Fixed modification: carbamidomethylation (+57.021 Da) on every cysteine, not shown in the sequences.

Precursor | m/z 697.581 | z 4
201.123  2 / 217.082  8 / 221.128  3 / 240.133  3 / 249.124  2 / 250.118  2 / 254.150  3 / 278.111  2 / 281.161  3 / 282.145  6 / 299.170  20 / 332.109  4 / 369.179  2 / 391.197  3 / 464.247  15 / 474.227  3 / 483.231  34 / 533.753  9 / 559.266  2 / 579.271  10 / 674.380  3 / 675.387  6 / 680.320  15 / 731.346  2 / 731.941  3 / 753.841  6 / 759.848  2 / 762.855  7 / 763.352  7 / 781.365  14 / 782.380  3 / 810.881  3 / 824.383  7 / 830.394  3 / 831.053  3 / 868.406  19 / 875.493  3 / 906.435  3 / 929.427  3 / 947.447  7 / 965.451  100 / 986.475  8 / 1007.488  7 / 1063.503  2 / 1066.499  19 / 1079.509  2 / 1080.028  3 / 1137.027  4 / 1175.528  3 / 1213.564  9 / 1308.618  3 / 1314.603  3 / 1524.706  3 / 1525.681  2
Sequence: NALSEDSVGRDSK[+114.0429]TFTPSTTDTSTR
Estimated confidence: almost certain, 99%
Other candidates: none found
Calculated monoisotopic mass: 2786.2955 Da; Cleavages seen: 13 of 24; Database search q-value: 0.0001; Protein match: C5a anaphylatoxin chemotactic receptor 1 (C5ar1, P30993); Position in protein: 322-346; Observed mass: 2786.295 Da; Order not fixed by the main ion series: N1-L3, S4-E5, S7-V8, G9-K13, T22-R25
Peak identities: [(201.123, "internal LS"), (217.082, "internal SE"), (221.128, "internal TF-28"), (249.124, "internal TF"), (281.161, "b3-18"), (282.145, "b3-17"), (299.170, "b3"), (332.109, "internal SED"), (369.179, "b4-17"), (464.247, "y4"), (474.227, "y9-18^2"), (483.231, "y9^2"), (533.753, "y10^2"), (579.271, "y5"), (680.320, "y6"), (763.352, "y7-18"), (781.365, "y7"), (830.394, "y22^3"), (868.406, "y8"), (947.447, "y9-18"), (965.451, "y9"), (986.475, "y17^2"), (1066.499, "y10"), (1079.509, "y19^2"), (1137.027, "y20^2"), (1213.564, "y11"), (1314.603, "y12")]

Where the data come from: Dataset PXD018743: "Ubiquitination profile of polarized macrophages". Material from Mus musculus was analysed. Sample conditions: material: macrophages; treatment: vehicle (PBS); extract: K-ε-GG ubiquitin remnant peptide enrichment. The sample was digested using trypsin. MS/MS on Q Exactive, fragmentation by HCD.